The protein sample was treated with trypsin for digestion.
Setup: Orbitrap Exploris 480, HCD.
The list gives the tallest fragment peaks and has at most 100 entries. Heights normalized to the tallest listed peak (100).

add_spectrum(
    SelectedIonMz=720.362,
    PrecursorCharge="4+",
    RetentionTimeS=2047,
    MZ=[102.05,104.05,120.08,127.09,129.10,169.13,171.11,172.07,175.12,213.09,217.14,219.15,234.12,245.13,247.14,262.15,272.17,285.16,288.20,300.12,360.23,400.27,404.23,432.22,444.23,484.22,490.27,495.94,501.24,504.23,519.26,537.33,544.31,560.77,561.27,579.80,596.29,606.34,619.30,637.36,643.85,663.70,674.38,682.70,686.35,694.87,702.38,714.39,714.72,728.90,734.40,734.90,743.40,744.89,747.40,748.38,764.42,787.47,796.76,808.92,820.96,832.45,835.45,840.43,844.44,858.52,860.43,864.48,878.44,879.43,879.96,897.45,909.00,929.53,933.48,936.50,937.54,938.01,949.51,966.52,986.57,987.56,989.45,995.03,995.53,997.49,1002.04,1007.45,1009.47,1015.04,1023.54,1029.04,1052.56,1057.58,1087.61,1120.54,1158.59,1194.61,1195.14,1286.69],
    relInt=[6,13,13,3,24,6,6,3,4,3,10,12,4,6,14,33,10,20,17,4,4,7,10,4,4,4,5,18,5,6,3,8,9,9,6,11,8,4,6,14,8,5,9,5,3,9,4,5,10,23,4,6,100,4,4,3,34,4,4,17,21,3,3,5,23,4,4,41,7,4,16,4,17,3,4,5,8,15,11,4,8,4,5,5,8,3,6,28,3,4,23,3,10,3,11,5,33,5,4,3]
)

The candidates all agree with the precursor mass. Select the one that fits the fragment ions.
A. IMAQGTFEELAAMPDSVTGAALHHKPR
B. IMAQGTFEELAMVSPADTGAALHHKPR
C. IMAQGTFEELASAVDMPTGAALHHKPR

The answer is A, IMAQGTFEELAAMPDSVTGAALHHKPR.

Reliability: confident, 99%
Peak annotations: 175.12 = y1, 272.17 = y2, 400.27 = y3, 537.33 = y4, 674.38 = y5, 787.47 = y6, 858.52 = y7, 986.57 = y9, 1087.61 = y10, 544.31 = y10^2, 637.36 = y12^2, 694.87 = y13^2, 743.40 = y14^2, 495.94 = y14^3, 808.92 = y15^2, 844.44 = y16^2, 879.96 = y17^2, 936.50 = y18^2, 245.13 = b2, 444.23 = b4, 1007.45 = b9, 1120.54 = b10, 734.40 = y14-H2O^2, 734.90 = y14-NH3^2, 484.22 = b5-NH3, 989.45 = b9-H2O, 217.14 = a2, 300.12 = PDS internal, 102.05 = imm(E), 104.05 = imm(M), 120.08 = imm(F)